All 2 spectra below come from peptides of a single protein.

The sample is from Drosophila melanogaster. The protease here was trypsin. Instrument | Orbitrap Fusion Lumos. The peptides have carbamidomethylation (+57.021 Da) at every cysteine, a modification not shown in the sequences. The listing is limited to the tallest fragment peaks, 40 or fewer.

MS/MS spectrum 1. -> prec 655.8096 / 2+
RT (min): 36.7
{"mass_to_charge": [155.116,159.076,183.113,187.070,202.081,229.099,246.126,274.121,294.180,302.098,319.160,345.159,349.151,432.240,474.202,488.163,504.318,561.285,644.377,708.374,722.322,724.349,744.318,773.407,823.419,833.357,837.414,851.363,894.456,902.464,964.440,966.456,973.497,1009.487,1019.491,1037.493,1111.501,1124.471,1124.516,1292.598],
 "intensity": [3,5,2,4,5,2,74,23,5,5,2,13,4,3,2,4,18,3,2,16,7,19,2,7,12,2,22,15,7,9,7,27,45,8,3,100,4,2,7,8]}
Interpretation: CIAEEGM[Oxidation]PIFK (prob. 0.99)
Peak assignments: y2+ = 294.18, y4+ = 504.32, y6+ = 708.37, y7+ = 837.41, y8+ = 966.46, y9+ = 1037.49, b2+ = 274.12, b3+ = 345.16, b4+ = 474.20, y6-CH4SO+ = 644.38, y8-CH4SO+ = 902.46, y9-CH4SO+ = 973.50, y9-H2O+ = 1019.49, a2+ = 246.13, EG-CO internal = 159.08, EG internal = 187.07

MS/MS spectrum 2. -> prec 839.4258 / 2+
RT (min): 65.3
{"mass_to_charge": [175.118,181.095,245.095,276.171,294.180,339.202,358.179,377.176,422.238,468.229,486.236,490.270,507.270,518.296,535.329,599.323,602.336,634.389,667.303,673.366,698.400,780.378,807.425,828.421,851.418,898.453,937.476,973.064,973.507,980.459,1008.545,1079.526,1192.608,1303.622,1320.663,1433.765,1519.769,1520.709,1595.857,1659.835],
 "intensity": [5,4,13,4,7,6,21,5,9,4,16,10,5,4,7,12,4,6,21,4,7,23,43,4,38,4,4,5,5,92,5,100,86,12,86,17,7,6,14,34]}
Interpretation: M[Oxidation]PLQLVEALCGFQR (prob. 0.99)
Peak assignments: y1+ = 175.12, y4+ = 507.27, y5+ = 667.30, y6+ = 780.38, y7+ = 851.42, y8+ = 980.46, y9+ = 1079.53, y10+ = 1192.61, y11+ = 1320.66, y12+ = 1433.77, b2+ = 245.10, b3+ = 358.18, b4+ = 486.24, b5+ = 599.32, b6+ = 698.40, b8+ = 898.45, y11-NH3+ = 1303.62, b2-CH4SO+ = 181.10, b3-CH4SO+ = 294.18, b4-CH4SO+ = 422.24, b4-H2O+ = 468.23, b6-CH4SO+ = 634.39, precursor-CH4SO++ = 807.43, PLQ internal = 339.20

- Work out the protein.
  DnaJ-like-2, isoform A (Droj2, Q9VFV9).

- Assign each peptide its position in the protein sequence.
  MPLQLVEALCGFQR (268-281), CIAEEGMPIFK (308-318).

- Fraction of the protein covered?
  They account for 25 of the protein's 403 residues (6%).